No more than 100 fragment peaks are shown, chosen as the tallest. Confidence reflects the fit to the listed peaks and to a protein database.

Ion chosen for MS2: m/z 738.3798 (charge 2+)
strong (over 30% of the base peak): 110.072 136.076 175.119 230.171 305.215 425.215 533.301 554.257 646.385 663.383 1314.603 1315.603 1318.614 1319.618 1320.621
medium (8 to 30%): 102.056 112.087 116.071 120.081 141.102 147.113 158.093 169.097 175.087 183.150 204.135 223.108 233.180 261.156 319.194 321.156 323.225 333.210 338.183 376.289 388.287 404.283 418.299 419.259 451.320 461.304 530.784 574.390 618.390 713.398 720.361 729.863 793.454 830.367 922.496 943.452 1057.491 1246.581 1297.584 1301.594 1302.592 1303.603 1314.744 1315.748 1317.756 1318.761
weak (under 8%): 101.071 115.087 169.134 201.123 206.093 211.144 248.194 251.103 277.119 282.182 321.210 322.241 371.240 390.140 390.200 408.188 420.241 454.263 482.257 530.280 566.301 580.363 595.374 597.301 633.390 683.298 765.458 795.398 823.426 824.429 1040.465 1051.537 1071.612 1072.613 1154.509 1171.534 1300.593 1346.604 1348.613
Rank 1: (tmtpro)-NNIFEESYR
Probability: 99%
Mods: a TMTpro tag on the N-terminus
Chemical formula: C59[13C]7H99N15[15N]2O21
Calculated monoisotopic mass: 1474.7377 Da
Precursor mass error: +5.0 ppm
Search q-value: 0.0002
From protein: E3 ubiquitin-protein ligase NEDD4-like (NEDD4L, Q96PU5)
Location: 625-633
Order not shown by the fragments: none
Fragment annotation:
175.119 y1
425.215 y3
554.257 y4
136.076 immonium Y
305.215 intact tag
533.301 b2
646.385 b3
120.081 immonium F
922.496 b5
158.093 y1-NH3
830.367 y6
1057.491 y8
793.454 b4
338.183 y2
419.259 b1
321.156 y2-NH3
729.863 prec-NH3 2+
618.390 a3
112.087 immonium R-NH3
102.056 immonium E
943.452 y7
1051.537 b6
1040.465 y8-NH3
683.298 y5
390.200 int(IFE)
408.188 y3-NH3
765.458 a4

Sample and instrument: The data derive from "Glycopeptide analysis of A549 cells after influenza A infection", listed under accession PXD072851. Sample conditions: organism: Homo sapiens; influenza A virus; strain: A549; material: cells; fraction: F13. Digest: trypsin. Fragmentation | HCD.